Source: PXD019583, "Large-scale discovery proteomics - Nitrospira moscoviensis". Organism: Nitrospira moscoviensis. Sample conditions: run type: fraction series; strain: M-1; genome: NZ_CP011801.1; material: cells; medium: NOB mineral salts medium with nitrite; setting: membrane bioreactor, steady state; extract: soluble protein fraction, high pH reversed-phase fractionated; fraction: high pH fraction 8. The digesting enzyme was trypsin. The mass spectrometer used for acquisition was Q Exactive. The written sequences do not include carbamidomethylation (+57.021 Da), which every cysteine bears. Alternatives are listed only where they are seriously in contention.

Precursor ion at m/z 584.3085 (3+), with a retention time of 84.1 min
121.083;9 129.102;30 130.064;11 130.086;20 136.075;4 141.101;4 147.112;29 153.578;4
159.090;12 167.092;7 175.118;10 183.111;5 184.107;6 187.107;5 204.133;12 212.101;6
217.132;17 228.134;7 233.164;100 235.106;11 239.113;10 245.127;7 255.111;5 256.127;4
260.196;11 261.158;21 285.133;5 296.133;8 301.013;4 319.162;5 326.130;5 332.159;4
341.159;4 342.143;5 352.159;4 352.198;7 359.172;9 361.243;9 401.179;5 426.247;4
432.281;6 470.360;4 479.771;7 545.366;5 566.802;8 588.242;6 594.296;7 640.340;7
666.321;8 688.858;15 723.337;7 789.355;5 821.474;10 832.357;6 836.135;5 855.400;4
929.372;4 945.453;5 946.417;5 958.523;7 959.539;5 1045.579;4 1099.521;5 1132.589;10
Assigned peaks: y1-H2O at 129.10; y1-NH3 at 130.09; y1 at 147.11; internal-NP-CO at 184.11; internal-NP at 212.10; internal-PF-CO at 217.13; internal-IN at 228.13; a2 at 233.16; internal-FS at 235.11; internal-PF at 245.13; y2 at 260.20; b2 at 261.16; internal-HF at 285.13; internal-PFS at 332.16; internal-NPF at 359.17; y3 at 361.24; y4 at 432.28; y8++ at 479.77; y5 at 545.37; y10++ at 566.80; y11++ at 640.34; y12++ at 688.86; y7 at 821.47; y8 at 958.52; y9 at 1045.58; y10 at 1132.59
Best match: FINPFSSHFEIATLK (0.99)
Modified residues: none
Chemical formula: C84H123N19O22
Precursor error: -3.0 ppm
Explained intensity: 62%
From protein: PIN domain-containing protein (NITMOv2_3055, A0A0K2GF36)
Position in protein: 137-151
Protein's organism: Nitrospira moscoviensis
Residues the ladder does not order: F1-I2, F9-E10